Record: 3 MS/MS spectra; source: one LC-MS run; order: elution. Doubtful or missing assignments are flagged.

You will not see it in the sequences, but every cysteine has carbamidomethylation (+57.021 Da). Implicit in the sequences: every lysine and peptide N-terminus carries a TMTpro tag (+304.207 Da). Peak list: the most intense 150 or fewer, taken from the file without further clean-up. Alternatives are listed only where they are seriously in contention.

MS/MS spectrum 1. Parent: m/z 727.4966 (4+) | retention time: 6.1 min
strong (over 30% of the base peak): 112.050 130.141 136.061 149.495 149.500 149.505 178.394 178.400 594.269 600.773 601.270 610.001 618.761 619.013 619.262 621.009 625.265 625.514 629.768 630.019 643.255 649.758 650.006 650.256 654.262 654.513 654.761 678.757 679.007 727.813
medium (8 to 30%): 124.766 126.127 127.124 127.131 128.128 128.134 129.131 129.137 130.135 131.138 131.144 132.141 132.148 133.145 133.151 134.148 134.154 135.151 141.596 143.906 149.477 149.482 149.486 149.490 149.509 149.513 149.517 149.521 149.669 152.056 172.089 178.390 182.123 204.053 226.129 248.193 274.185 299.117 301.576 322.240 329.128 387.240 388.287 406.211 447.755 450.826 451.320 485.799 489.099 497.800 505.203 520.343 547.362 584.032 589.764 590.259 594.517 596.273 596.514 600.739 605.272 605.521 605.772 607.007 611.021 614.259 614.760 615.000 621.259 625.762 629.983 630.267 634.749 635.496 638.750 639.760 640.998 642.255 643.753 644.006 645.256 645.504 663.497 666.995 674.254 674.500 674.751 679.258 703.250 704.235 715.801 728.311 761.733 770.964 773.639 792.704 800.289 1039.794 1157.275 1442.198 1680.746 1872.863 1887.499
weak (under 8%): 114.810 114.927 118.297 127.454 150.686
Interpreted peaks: -
Interpretation: none found

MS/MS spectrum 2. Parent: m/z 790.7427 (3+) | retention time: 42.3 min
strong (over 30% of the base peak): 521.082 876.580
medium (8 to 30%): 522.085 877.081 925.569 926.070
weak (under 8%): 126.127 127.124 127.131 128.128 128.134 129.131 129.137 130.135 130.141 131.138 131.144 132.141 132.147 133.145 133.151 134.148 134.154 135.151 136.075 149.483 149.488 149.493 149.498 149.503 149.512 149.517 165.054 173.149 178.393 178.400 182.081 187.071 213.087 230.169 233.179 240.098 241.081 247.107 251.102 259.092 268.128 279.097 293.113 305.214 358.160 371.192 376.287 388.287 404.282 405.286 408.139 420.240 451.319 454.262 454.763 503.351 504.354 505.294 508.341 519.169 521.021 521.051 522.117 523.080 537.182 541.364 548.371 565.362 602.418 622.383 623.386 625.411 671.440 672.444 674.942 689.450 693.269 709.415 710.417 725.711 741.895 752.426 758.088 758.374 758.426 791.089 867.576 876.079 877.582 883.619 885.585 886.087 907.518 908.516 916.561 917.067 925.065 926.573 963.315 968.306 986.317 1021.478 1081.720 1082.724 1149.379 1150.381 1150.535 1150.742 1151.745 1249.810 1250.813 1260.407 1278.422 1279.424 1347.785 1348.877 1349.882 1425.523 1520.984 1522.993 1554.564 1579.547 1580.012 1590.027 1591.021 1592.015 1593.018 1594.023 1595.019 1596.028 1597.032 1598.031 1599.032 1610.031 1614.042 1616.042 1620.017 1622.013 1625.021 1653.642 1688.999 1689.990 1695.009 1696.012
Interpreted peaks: 451.319 [y1 +K] | 883.619 [y2 +K] | 1081.720 [y4 +PT] | 541.364 [y4(2+)] | 1150.742 [y5-H3PO4] | 758.088 [p-H3PO4(3+)] | 136.075 [imm(Y)] | 305.214 [tag ion] | 126.127 [reporter] | 127.124 [reporter] | 127.131 [reporter] | 128.128 [reporter] | 128.134 [reporter] | 129.131 [reporter] | 129.137 [reporter] | 130.135 [reporter] | 130.141 [reporter] | 131.138 [reporter] | 131.144 [reporter] | 132.141 [reporter] | 132.147 [reporter] | 133.145 [reporter] | 133.151 [reporter] | 134.148 [reporter] | 134.154 [reporter] | 135.151 [reporter] | 758.426 [p-H3PO4(3+) 13C] | 1082.724 [y4 13C] | 1151.745 [y5-H3PO4 13C]
Interpretation: QDHNYCS[+79.9663]PTKK (medium, 70%)

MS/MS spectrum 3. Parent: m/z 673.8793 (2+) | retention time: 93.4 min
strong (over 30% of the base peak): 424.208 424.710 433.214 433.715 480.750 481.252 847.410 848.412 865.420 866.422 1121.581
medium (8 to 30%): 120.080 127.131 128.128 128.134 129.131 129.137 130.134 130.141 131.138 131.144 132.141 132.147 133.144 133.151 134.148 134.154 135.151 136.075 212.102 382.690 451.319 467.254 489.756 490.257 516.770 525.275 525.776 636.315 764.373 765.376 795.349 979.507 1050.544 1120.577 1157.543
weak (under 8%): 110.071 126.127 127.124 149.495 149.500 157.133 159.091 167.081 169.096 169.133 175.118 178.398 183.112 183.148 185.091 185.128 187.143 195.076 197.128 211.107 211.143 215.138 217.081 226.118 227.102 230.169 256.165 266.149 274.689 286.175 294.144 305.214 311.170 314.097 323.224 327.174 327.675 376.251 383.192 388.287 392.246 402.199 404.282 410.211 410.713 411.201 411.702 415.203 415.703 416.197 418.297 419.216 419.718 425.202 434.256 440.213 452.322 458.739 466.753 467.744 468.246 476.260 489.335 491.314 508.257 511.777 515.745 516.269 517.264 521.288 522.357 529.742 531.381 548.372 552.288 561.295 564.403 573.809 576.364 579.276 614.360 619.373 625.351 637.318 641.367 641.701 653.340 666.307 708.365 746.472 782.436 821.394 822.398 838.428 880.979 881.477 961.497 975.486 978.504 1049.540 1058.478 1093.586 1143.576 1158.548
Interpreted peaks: -
Interpretation: no reliable match

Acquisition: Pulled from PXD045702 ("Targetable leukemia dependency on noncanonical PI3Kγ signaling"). The origin of the sample is Homo sapiens. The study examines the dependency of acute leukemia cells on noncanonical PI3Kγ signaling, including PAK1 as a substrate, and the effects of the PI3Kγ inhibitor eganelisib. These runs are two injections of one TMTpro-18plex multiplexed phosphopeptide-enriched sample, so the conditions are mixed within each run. The sample: extract: phosphopeptide enrichment (Fe-NTA). enzyme=trypsin. Acquisition: HCD on Orbitrap Fusion Lumos.